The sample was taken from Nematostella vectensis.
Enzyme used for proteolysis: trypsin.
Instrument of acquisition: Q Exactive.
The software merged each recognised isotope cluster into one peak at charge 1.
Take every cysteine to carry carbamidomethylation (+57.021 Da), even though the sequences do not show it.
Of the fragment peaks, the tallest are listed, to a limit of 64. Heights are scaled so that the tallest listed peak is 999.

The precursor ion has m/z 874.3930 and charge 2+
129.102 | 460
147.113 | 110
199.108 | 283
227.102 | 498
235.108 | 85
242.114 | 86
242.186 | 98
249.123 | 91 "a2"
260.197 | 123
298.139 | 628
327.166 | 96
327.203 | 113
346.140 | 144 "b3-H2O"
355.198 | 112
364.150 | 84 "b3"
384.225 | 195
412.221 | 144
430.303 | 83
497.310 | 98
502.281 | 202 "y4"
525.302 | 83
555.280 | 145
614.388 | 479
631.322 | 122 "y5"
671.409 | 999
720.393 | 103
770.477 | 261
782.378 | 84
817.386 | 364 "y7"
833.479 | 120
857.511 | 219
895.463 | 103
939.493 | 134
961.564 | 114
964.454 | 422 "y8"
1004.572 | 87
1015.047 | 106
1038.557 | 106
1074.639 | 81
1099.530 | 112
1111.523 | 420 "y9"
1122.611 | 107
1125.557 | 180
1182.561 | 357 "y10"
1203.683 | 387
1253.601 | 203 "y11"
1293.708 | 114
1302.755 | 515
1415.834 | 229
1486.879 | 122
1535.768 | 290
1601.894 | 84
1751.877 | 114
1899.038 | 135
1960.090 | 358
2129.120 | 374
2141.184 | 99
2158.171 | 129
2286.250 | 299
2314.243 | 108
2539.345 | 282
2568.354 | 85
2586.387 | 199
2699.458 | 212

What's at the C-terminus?
R (arginine).

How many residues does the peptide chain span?
Residue count: 15.

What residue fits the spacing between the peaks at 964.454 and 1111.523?
The residue matching the gap of 147.069 is phenylalanine (F), residue mass 147.068.

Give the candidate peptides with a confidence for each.
EFSMAAFFGEEPVMR
Confidence: very strong
Runners-up: none

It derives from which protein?
Uncharacterized protein (NEMVEDRAFT_v1g246312, A7SN52), residues 357 to 371 (other genes whose proteins hold it: 1).